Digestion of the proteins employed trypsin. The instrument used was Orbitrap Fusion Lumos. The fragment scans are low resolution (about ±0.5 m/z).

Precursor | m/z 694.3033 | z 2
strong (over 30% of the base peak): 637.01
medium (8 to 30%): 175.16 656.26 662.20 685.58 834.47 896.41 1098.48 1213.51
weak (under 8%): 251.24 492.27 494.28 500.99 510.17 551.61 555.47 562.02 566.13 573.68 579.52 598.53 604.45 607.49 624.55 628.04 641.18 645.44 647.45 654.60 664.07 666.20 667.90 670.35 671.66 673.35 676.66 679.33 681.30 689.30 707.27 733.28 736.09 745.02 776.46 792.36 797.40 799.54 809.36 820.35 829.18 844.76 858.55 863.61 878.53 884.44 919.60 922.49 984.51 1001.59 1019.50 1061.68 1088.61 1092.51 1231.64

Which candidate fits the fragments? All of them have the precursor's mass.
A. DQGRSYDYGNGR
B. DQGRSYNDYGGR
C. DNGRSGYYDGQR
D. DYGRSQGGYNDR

D
Matching b and y ions: 8 for A, 7 for B, 7 for C and 14 for D.

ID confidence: 0.99
Peak annotations: 175.16 y1, 492.27 b4, 637.01 y11++, 679.33 a6, 681.30 y6, 685.58 precursor-H2O++, 689.30 b6-H2O, 707.27 b6, 792.36 y7-NH3, 809.36 y7, 896.41 y8, 984.51 b9, 1092.51 y10-NH3, 1098.48 b10, 1213.51 b11